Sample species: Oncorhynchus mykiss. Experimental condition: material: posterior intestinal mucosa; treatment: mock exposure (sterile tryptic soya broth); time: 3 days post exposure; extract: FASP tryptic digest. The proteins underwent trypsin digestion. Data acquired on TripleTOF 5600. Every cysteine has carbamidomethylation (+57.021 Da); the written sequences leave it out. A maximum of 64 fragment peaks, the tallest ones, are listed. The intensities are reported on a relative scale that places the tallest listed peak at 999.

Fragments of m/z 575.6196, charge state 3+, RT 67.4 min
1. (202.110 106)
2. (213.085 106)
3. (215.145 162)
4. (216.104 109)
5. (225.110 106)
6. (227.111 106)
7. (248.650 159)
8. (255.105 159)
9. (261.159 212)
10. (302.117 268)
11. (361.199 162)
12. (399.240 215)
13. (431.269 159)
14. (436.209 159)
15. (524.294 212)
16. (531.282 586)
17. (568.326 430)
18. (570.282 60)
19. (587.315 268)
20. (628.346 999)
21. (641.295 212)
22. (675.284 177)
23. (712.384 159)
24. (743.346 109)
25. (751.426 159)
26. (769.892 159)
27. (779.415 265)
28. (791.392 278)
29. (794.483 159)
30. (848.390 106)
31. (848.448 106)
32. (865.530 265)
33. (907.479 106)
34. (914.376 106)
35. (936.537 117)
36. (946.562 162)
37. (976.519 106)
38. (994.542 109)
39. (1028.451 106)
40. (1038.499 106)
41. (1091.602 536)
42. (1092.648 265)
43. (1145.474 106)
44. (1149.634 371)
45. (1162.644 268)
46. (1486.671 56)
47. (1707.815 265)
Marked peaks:
- 261.159: y(3) +GGK
- 431.269: y(5) +AV
- 568.326: y(6) +H
- 794.483: y(8) +IL
- 865.530: y(9) +A
- 1091.602: y(11) +PE
- 1162.644: y(12) +A
- 712.384: y(14)²⁺ +TC
- 769.892: y(15)²⁺ +D
- 302.117: b(2) +WD
Leading candidate: WDTCAPEAILHAVGGK (confidence 99%)
PTMs: only the fixed ones | Neutral mass: 1723.837 Da